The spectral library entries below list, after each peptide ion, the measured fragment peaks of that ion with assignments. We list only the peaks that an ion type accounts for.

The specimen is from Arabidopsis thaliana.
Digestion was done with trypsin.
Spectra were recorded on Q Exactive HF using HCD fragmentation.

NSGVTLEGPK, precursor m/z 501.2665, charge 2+
129.102   43% "y1-H2O"
130.086   20% "y1-NH3"
147.112   42% "y1"
174.087   53% "a2"
185.055   14% "b2-NH3"
202.082   55% "b2"
244.165   35% "y2"
258.145   11% "internal GVT"
259.103   21% "b3"
301.186   100% "y3"
412.218   21% "y4-H2O"
430.227   34% "y4"
644.359   94% "y6"
743.428   13% "y7"
800.448   39% "y8"
Chance of being right: 0.99